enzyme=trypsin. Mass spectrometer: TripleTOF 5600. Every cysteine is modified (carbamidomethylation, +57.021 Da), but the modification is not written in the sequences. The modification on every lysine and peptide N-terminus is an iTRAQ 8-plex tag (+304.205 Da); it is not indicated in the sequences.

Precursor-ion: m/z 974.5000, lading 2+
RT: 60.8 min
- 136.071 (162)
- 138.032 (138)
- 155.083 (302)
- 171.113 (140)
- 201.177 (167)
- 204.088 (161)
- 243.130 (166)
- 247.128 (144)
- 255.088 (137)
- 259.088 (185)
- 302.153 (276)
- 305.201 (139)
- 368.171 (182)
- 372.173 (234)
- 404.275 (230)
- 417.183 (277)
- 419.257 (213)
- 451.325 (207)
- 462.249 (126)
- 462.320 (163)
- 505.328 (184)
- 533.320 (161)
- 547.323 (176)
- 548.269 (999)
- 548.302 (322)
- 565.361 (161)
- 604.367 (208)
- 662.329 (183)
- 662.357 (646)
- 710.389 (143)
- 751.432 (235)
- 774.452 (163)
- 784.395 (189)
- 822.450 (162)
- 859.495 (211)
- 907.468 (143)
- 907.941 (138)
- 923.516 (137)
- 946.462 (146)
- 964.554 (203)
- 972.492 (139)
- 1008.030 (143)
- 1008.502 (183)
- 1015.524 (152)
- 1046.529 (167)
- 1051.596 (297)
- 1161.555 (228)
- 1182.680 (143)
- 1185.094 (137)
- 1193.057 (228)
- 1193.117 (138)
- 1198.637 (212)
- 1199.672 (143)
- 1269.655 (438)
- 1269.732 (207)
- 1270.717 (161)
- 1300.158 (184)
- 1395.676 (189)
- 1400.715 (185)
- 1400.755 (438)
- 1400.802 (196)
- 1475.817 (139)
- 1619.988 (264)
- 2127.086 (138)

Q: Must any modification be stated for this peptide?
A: No modification to report.

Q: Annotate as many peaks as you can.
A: 247.128 is y2 +DI, 548.269 is y5 +PGF, 404.275 is b1 +V, 533.320 is b2 +E, 604.367 is b3 +A, 751.432 is b4 +F, 822.450 is b5 +A, 923.516 is b6 +T, 1198.637 is b8 +QF, 1269.655 is b9 +A, 1400.715 is b10 +M, 505.328 is a2

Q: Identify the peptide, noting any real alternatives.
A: {"VEAFATQFAMPGFDI": "99%"}

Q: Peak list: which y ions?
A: y2 and y5.

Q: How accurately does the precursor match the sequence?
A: Theoretical m/z 974.4950; mass error +5.1 ppm.

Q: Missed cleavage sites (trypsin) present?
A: No missed sites.

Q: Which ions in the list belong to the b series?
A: b1, b2, b3, b4, b5, b6, b8, b9 and b10.